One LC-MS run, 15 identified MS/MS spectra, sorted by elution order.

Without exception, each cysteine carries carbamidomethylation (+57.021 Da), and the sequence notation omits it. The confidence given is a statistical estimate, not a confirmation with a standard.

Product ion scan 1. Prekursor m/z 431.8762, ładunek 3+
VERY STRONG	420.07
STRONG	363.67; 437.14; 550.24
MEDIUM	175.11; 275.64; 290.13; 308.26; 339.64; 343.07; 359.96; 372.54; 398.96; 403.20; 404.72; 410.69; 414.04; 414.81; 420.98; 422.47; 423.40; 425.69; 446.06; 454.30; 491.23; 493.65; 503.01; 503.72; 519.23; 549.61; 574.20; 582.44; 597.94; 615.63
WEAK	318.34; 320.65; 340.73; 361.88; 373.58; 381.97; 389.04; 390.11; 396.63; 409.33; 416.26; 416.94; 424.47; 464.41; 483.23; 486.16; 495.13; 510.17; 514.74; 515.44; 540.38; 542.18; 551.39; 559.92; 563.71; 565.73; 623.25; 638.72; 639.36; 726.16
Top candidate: KQEETQM(+15.99)LDR
Estimated confidence: 0.99
Could also be: -
Modified residues: oxidation on M7
Molecular formula: C51H88N16O21S
Calculated monoisotopic mass: 1292.6031 Da
Taxon: Trichococcus patagoniensis
Order not shown by the fragments: K1-T5
Marked peaks: 175.11 -> y1; 290.13 -> y2; 339.64 -> y5 2+; 363.67 -> b6-H2O 2+; 372.54 -> b6 2+; 403.20 -> y3; 437.14 -> b7-H2O 2+; 503.01 -> b8 2+; 550.24 -> y4; 551.39 -> y4 isotope

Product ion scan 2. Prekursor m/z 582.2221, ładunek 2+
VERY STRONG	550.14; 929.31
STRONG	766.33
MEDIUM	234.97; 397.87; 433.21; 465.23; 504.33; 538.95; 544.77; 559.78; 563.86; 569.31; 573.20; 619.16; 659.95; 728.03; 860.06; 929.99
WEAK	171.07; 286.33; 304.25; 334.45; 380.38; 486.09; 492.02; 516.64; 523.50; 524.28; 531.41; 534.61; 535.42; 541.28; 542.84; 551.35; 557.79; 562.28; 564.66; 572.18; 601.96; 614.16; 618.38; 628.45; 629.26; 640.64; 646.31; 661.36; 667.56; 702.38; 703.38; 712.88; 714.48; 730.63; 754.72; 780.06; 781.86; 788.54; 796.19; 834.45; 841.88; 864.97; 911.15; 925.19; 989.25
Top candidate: SM(+15.99)YM(+15.99)DAEER
Estimated confidence: 0.99
Could also be: -
Modified residues: oxidation on M2 and oxidation on M4
Molecular formula: C45H70N12O20S2
Calculated monoisotopic mass: 1162.4271 Da
Taxon: Trichococcus patagoniensis
Order not shown by the fragments: S1-M2
Marked peaks: 234.97 -> b2; 304.25 -> y2; 433.21 -> y3; 486.09 -> y4-H2O; 504.33 -> y4; 573.20 -> precursor-H2O 2+; 619.16 -> y5; 766.33 -> y6; 860.06 -> b7; 929.31 -> y7; 989.25 -> b8

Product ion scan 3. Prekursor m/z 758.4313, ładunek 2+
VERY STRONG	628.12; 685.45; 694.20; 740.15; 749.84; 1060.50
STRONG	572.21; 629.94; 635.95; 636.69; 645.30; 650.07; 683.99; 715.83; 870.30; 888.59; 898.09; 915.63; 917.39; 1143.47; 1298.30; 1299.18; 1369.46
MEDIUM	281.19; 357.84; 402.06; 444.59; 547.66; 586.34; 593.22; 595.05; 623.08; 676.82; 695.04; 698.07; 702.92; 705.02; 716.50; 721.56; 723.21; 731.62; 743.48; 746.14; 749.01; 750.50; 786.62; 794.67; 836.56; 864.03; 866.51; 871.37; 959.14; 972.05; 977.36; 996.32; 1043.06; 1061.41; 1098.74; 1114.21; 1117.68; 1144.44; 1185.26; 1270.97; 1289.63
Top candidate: IITKGDNRSEAIAK
Estimated confidence: 0.99
Could also be: -
Modified residues: none
Molecular formula: C64H114N20O22
Calculated monoisotopic mass: 1514.8417 Da
Taxon: Trichococcus patagoniensis
Order not shown by the fragments: T3-K4, G5-D6, N7-R8, S9-E10
Marked peaks: 402.06 -> y4; 444.59 -> y8 2+; 593.22 -> b11 2+; 628.12 -> b6; 645.30 -> y12 2+; 685.45 -> b13 2+; 749.01 -> precursor-H2O 2+; 888.59 -> y8; 898.09 -> b8; 1060.50 -> y10; 1061.41 -> y10 isotope; 1114.21 -> b10; 1185.26 -> b11; 1289.63 -> y12; 1298.30 -> b12; 1299.18 -> b12 isotope; 1369.46 -> b13

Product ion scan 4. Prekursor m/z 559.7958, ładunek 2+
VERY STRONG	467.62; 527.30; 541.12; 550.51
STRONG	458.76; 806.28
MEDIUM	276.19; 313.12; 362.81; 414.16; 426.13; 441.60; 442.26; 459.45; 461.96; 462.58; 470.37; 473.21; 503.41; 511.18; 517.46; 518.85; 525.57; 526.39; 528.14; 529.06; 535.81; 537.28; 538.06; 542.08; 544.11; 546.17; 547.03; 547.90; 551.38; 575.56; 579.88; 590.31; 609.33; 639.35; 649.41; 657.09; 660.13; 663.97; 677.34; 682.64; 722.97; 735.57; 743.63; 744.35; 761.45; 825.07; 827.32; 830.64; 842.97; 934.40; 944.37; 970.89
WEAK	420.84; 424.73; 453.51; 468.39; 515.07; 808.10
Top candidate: ALQESQSVTR
Estimated confidence: 0.99
Could also be: -
Modified residues: none
Molecular formula: C45H79N15O18
Calculated monoisotopic mass: 1117.5728 Da
Taxon: Trichococcus patagoniensis
Order not shown by the fragments: A1-L2
Marked peaks: 276.19 -> y2; 313.12 -> b3; 414.16 -> a4; 442.26 -> b4; 458.76 -> y8-H2O 2+; 467.62 -> y8 2+; 511.18 -> b5-H2O; 550.51 -> precursor-H2O 2+; 590.31 -> y5; 639.35 -> b6-H2O; 657.09 -> b6; 677.34 -> y6; 744.35 -> b7; 806.28 -> y7; 934.40 -> y8; 944.37 -> b9

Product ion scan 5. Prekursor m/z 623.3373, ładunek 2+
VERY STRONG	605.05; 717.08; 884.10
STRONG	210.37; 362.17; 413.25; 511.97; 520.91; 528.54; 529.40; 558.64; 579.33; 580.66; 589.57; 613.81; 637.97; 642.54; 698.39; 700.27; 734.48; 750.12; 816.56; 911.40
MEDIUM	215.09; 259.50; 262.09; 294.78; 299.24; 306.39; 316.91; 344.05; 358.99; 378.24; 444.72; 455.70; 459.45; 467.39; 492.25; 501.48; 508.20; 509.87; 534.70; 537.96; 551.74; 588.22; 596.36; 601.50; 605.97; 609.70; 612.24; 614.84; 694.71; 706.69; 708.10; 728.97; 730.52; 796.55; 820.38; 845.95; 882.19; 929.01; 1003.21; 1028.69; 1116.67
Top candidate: MGQLVGNIASQK
Estimated confidence: 0.90
Could also be: -
Modified residues: none
Molecular formula: C52H92N16O17S
Calculated monoisotopic mass: 1244.6547 Da
Taxon: Trichococcus patagoniensis
Order not shown by the fragments: M1-Q3, G6-N7, I8-A9, S10-K12
Marked peaks: 316.91 -> b3; 344.05 -> y3-H2O; 362.17 -> y3; 413.25 -> b4-NH3; 529.40 -> b5 or y10 2+; 700.27 -> b7; 717.08 -> y7; 816.56 -> y8

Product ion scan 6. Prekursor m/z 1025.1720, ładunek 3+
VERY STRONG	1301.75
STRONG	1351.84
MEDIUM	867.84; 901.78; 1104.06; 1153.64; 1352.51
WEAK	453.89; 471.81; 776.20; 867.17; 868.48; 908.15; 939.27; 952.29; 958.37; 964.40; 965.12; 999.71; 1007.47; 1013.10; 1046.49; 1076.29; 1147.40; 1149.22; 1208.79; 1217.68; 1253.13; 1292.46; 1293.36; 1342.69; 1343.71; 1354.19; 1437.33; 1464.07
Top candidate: EAGITPAQVDYINAHGTSTAANDSGETAAIK
Estimated confidence: 0.90
Could also be: -
Modified residues: none
Molecular formula: C129H205N37O50
Calculated monoisotopic mass: 3072.4636 Da
Taxon: Trichococcus patagoniensis
Order not shown by the fragments: E1-A2, G3-I4, Y11-A20, A21-K31
Marked peaks: 901.78 -> y27 3+; 958.37 -> y29 3+; 1046.49 -> y21 2+; 1076.29 -> y11; 1104.06 -> y22 2+; 1153.64 -> y23 2+; 1217.68 -> y24 2+; 1253.13 -> y25 2+; 1292.46 -> y26-H2O 2+; 1301.75 -> y26 2+; 1351.84 -> y27 2+; 1437.33 -> y29 2+

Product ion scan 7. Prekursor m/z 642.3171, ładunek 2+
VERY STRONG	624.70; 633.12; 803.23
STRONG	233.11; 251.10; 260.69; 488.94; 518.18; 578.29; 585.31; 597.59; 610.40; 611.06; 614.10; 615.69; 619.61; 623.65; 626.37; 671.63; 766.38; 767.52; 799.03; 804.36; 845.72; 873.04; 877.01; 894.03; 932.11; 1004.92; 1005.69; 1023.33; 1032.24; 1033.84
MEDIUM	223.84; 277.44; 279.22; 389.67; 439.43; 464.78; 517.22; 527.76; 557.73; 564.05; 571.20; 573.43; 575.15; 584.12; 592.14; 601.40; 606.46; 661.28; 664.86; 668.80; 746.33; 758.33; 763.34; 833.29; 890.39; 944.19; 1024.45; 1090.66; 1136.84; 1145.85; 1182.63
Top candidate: M(+15.99)IEQFTELEK
Estimated confidence: 0.98
Could also be: -
Modified residues: oxidation on M1
Molecular formula: C56H90N12O20S
Calculated monoisotopic mass: 1282.6115 Da
Taxon: Trichococcus patagoniensis
Order not shown by the fragments: M1-I2, E3-Q4, F5-K10
Marked peaks: 233.11 -> a2; 518.18 -> y4 or b4; 633.12 -> precursor-H2O 2+; 766.38 -> y6; 767.52 -> y6 isotope; 1023.33 -> y8; 1024.45 -> y8 isotope

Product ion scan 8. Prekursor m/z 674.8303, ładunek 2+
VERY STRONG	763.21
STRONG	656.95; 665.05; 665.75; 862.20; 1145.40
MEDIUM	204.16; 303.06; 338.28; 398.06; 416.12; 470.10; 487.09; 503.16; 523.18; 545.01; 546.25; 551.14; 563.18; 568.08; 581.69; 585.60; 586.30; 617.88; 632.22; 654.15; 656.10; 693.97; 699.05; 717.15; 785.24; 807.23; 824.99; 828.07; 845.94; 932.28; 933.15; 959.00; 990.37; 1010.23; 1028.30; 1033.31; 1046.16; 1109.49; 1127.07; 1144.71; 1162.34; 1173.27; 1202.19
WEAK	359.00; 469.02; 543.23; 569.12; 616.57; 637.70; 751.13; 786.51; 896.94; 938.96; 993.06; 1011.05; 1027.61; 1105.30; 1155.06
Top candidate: GEGDQVMESLVGK
Estimated confidence: 0.99
Could also be: -
Modified residues: none
Molecular formula: C55H93N15O22S
Calculated monoisotopic mass: 1347.6340 Da
Taxon: Trichococcus patagoniensis
Order not shown by the fragments: G1-E2, G12-K13
Marked peaks: 303.06 -> y3; 359.00 -> b4; 398.06 -> y4-H2O; 416.12 -> y4; 469.02 -> b5-H2O; 470.10 -> b5-NH3; 487.09 -> b5; 503.16 -> y5; 568.08 -> b6-H2O; 581.69 -> y11 2+; 632.22 -> y6; 665.75 -> precursor-H2O 2+; 699.05 -> b7-H2O; 717.15 -> b7; 763.21 -> y7; 828.07 -> b8-H2O; 862.20 -> y8; 990.37 -> y9; 1028.30 -> b10-H2O; 1046.16 -> b10; 1105.30 -> y10; 1145.40 -> b11; 1162.34 -> y11

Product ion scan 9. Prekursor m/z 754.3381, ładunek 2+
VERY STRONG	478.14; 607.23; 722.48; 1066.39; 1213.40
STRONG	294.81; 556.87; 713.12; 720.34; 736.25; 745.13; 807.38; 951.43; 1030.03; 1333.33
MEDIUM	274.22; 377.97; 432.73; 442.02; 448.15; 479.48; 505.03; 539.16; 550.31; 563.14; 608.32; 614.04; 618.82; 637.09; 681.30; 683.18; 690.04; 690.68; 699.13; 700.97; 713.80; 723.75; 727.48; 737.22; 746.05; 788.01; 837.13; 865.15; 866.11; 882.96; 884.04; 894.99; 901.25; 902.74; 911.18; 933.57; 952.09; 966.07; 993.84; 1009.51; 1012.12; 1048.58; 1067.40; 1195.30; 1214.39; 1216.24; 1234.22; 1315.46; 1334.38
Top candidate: M(+15.99)M(+15.99)FDGSSIEGFVR
Estimated confidence: 0.99
Could also be: -
Modified residues: oxidation on M1 and oxidation on M2
Molecular formula: C64H98N16O22S2
Calculated monoisotopic mass: 1506.6483 Da
Taxon: Trichococcus patagoniensis
Order not shown by the fragments: G10-F11
Marked peaks: 274.22 -> y2; 294.81 -> b2; 442.02 -> b3; 478.14 -> y4; 539.16 -> b4-H2O; 556.87 -> b4; 607.23 -> y5; 608.32 -> y5 isotope; 614.04 -> b5; 683.18 -> b6-H2O; 700.97 -> b6; 720.34 -> y6; 745.13 -> precursor-H2O 2+; 788.01 -> b7; 807.38 -> y7; 901.25 -> b8; 951.43 -> y9; 1012.12 -> b9-H2O; 1066.39 -> y10; 1067.40 -> y10 isotope; 1213.40 -> y11; 1214.39 -> y11 isotope; 1216.24 -> b11-H2O; 1234.22 -> b11; 1315.46 -> b12-H2O; 1333.33 -> b12; 1334.38 -> b12 isotope

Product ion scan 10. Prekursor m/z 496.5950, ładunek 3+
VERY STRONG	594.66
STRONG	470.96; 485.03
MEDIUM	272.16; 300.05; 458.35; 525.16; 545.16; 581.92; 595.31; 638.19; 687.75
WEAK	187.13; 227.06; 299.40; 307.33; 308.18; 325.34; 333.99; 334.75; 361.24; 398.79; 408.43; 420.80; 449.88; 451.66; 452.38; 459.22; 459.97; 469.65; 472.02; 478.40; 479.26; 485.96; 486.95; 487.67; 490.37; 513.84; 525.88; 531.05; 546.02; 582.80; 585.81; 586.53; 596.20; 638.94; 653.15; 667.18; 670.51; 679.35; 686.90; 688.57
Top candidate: LWVDTDHVEVFK
Estimated confidence: 0.85
Could also be: something unlisted (prob. 0.15)
Modified residues: none
Molecular formula: C70H102N16O20
Calculated monoisotopic mass: 1486.7456 Da
Taxon: Trichococcus patagoniensis
Order not shown by the fragments: T5-K12
Marked peaks: 272.16 -> a2; 300.05 -> b2; 487.67 -> y8 2+; 545.16 -> y9 2+; 594.66 -> y10 2+; 687.75 -> y11 2+

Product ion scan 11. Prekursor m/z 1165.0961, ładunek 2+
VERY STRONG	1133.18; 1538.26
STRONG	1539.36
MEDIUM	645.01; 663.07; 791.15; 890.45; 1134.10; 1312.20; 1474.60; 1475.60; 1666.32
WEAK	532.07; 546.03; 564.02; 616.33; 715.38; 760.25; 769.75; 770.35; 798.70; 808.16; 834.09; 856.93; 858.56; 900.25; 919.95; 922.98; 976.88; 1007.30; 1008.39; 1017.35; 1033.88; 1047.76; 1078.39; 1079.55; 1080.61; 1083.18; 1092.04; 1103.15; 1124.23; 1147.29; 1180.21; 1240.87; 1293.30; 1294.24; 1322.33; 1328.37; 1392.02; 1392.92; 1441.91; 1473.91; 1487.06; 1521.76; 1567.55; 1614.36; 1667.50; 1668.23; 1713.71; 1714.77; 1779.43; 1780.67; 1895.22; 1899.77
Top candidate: VATYDLKPEM(+15.99)SAYEVGEALVK
Estimated confidence: 0.99
Could also be: -
Modified residues: oxidation on M10
Molecular formula: C104H165N23O35S
Calculated monoisotopic mass: 2328.1559 Da
Taxon: Trichococcus patagoniensis
Order not shown by the fragments: V1-D5, P8-E9, M10-S11, Y13-E14, G16-E17, A18-K21
Marked peaks: 616.33 -> y6; 645.01 -> b6-H2O; 663.07 -> b6; 715.38 -> y7; 791.15 -> b7; 890.45 -> y16 2+; 1007.30 -> y9; 1017.35 -> b9; 1078.39 -> y10; 1322.33 -> b12; 1538.26 -> y14; 1539.36 -> y14 isotope; 1614.36 -> b14; 1713.71 -> b15; 1714.77 -> b15 isotope; 1899.77 -> b17

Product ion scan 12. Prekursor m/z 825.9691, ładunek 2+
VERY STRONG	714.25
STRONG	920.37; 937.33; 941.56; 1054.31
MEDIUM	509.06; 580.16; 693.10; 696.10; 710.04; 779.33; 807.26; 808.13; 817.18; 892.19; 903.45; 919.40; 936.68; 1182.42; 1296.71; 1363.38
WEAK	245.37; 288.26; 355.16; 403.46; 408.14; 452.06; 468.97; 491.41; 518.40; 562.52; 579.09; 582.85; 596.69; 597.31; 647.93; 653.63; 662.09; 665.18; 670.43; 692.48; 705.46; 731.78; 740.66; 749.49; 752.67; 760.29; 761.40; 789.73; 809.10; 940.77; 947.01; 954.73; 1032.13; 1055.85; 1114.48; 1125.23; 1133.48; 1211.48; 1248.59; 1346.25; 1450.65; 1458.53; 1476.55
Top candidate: LGALNGAINIPVDDLR
Estimated confidence: 0.99
Could also be: -
Modified residues: none
Molecular formula: C72H123N21O23
Calculated monoisotopic mass: 1649.9101 Da
Taxon: Trichococcus patagoniensis
Order not shown by the fragments: L1-L4, G6-A7, N9-I10, P11-V12
Marked peaks: 355.16 -> b4; 452.06 -> b5-NH3; 468.97 -> b5; 509.06 -> b6-NH3; 579.09 -> b7-H2O; 580.16 -> b7-NH3; 597.31 -> b7; 693.10 -> b8-NH3; 696.10 -> y6-H2O or y13-H2O 2+; 710.04 -> b8; 714.25 -> y6; 807.26 -> b9-NH3; 808.13 -> b9-NH3 isotope; 919.40 -> b10-H2O; 920.37 -> b10-NH3; 937.33 -> b10; 941.56 -> y8; 1054.31 -> y9; 1133.48 -> b12; 1182.42 -> y11; 1248.59 -> b13; 1296.71 -> y12; 1363.38 -> b14; 1458.53 -> b15-H2O; 1476.55 -> b15

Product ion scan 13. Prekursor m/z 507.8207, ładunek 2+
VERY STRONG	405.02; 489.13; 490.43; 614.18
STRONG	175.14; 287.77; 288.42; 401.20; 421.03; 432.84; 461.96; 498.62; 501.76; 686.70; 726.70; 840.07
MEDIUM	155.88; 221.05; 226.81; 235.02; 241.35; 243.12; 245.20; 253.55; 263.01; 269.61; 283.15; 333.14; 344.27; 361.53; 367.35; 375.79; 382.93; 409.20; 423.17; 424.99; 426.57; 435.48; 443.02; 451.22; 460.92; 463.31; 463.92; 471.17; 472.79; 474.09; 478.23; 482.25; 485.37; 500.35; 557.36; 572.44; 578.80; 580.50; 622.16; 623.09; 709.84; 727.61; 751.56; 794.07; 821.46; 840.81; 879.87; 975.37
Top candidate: SSIINVLLR
Estimated confidence: 0.99
Could also be: -
Modified residues: none
Molecular formula: C45H83N13O13
Calculated monoisotopic mass: 1013.6233 Da
Taxon: Trichococcus patagoniensis
Order not shown by the fragments: I3-N5, V6-R9
Marked peaks: 175.14 -> y1 or b2; 287.77 -> b3 or y2; 401.20 -> y3 or b4; 421.03 -> y7 2+; 498.62 -> precursor-H2O 2+; 500.35 -> y4; 614.18 -> y5 or b6

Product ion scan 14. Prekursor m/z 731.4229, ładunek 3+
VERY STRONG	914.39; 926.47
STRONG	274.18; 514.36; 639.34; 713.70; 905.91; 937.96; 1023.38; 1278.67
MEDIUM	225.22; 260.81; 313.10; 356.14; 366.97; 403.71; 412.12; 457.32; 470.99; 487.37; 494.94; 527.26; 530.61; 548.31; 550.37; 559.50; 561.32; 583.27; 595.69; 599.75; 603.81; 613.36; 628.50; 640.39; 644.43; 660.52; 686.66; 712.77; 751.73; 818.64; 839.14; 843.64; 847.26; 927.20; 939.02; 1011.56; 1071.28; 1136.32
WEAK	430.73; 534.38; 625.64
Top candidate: VAGIPEEKLEVLPEITDVIK
Estimated confidence: 0.90
Could also be: -
Modified residues: none
Molecular formula: C100H170N22O32
Calculated monoisotopic mass: 2191.2352 Da
Taxon: Trichococcus patagoniensis
Order not shown by the fragments: V1-A2, G3-I4, P5-L9, E10-V11, P13-I19
Marked peaks: 313.10 -> a4; 457.32 -> y4-NH3; 514.36 -> y9 2+; 583.27 -> b11 2+; 628.50 -> y11 2+; 914.39 -> y8; 926.47 -> y16 2+; 1011.56 -> y18 2+; 1023.38 -> b19 2+; 1278.67 -> b12

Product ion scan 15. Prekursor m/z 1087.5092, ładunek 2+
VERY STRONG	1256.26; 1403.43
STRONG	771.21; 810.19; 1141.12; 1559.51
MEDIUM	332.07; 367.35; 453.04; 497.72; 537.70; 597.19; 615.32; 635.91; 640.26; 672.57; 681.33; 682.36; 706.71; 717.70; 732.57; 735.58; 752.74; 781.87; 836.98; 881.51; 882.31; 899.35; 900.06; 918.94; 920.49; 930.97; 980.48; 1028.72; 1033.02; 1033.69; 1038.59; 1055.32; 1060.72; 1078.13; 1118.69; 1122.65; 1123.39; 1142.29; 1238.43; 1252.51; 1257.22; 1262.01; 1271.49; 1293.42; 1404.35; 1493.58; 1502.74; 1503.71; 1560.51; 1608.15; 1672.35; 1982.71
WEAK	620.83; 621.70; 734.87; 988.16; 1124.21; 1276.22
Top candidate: TTVSLLGVFDPYAEDM(+15.99)DER
Estimated confidence: 0.99
Could also be: -
Modified residues: oxidation on M16
Molecular formula: C94H144N22O35S
Calculated monoisotopic mass: 2172.9885 Da
Taxon: Trichococcus patagoniensis
Order not shown by the fragments: T1-L5, P11-Y12, D15-R19
Marked peaks: 597.19 -> b6-H2O; 615.32 -> b6; 672.57 -> b7; 681.33 -> y5; 682.36 -> y5 isotope; 771.21 -> b8; 810.19 -> y6; 836.98 -> y14 2+; 881.51 -> y7; 1033.69 -> b10; 1123.39 -> y9-H2O; 1124.21 -> y9-H2O isotope; 1141.12 -> y9; 1142.29 -> y9 isotope; 1238.43 -> y10-H2O; 1256.26 -> y10; 1257.22 -> y10 isotope; 1293.42 -> b12; 1403.43 -> y11; 1404.35 -> y11 isotope; 1493.58 -> b14; 1502.74 -> y12; 1503.71 -> y12 isotope; 1559.51 -> y13; 1560.51 -> y13 isotope

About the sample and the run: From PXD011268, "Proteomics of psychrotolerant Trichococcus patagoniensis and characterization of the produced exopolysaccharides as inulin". The analysed material came from Trichococcus patagoniensis. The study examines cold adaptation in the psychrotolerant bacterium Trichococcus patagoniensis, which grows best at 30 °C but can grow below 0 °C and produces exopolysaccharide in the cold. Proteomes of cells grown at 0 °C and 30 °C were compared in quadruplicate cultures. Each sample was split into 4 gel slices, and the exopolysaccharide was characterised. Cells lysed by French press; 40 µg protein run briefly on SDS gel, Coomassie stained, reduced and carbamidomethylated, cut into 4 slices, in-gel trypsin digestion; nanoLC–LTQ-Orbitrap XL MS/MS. Cleavage enzyme: trypsin. Fragmentation was done with CID. MS2 resolution: low (0.5 m/z tolerance).